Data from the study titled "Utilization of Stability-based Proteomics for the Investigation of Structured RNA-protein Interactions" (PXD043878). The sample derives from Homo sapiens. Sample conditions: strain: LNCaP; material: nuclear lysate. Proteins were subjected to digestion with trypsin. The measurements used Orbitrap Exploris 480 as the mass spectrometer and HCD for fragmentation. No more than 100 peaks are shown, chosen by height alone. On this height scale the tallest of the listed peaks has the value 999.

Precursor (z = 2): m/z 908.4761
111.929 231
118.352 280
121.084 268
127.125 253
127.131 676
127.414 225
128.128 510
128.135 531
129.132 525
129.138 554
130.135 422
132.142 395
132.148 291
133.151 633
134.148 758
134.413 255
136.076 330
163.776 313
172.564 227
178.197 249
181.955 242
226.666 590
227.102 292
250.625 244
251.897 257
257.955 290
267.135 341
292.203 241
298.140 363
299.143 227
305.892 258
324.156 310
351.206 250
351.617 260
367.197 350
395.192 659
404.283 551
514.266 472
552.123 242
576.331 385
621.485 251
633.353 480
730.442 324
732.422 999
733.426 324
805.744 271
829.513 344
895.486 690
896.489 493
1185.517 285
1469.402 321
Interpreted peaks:
| m/z | ion |
|---|---|
| 127.13 | reporter |
| 127.13 | reporter |
| 128.13 | reporter |
| 128.14 | reporter |
| 129.13 | reporter |
| 129.14 | reporter |
| 130.14 | reporter |
| 132.14 | reporter |
| 132.15 | reporter |
| 133.15 | reporter |
| 134.15 | reporter |
| 136.08 | Imm-Y |
| 267.14 | y2 |
| 298.14 | int(PEA) |
| 324.16 | int(PPE) |
| 395.19 | int(PPEA) |
| 404.28 | b1 |
| 576.33 | b3 |
| 633.35 | b4 |
| 732.42 | b5 |
| 733.43 | b5 iso1 |
| 895.49 | b6 |
| 896.49 | b6 iso1 |
Candidate sequences:
* [TMTpro]-VGDGVYLPPEAFTF [0.85]
Modified residues: a TMTpro tag on the N-terminus; Molecular formula: C81[13C]7H127N15[15N]2O24; Explained intensity: 59%; Bonds covered: 6 of 13; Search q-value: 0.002; Protein match: DNA (cytosine-5)-methyltransferase 1 (DNMT1, P26358); Position in protein: 935-948; Protein's organism: Homo sapiens; Observed mass: 1814.938 Da